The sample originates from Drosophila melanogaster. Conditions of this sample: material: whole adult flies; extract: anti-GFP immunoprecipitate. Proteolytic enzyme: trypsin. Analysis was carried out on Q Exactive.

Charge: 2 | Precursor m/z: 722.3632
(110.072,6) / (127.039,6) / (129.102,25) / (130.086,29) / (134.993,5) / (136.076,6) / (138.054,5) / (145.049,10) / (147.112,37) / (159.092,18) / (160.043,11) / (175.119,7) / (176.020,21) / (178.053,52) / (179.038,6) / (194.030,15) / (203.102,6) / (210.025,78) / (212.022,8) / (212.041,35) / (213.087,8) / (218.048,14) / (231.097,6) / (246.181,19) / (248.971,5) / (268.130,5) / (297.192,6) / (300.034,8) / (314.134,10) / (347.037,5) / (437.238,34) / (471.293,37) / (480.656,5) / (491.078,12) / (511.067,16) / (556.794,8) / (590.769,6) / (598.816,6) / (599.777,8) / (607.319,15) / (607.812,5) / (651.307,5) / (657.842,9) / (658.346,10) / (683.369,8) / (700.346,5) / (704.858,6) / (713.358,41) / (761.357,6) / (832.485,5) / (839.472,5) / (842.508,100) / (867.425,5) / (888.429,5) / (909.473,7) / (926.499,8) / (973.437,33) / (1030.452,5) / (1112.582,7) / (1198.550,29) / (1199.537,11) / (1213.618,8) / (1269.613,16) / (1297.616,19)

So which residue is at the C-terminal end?
The residue is lysine (K).

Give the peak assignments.
147.112,y1 +K
246.181,y2 +V
471.293,y5 +GPA
683.369,y7 +PD
839.472,y8 +R
926.499,y9 +S
1112.582,y10 +W
556.794,y10²⁺
607.319,y11²⁺ +T
657.842,y12²⁺ +T
231.097,b2 +ET
761.357,b6
973.437,b8 +PD
1030.452,b9 +G
1198.550,b11 +PA
599.777,b11²⁺
1297.616,b12 +V
129.102,y1-H2O
130.086,y1-NH3
909.473,y9-NH3
213.087,b2-H2O
314.134,b3-H2O
590.769,b11-H2O²⁺
203.102,a2
1269.613,a12
713.358,p-H2O²⁺
159.092,immonium W
658.346,y12²⁺+i

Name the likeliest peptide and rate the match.
ETTWSRPDGPAVK [99%]

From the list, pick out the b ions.
b2, b6, b8, b9, b11 and b12.

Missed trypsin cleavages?
It has none.

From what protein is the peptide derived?
Uncharacterized protein, isoform C (CG31367, A0A0B4KFB8), residues 136 to 148 (shared; other genes: 1).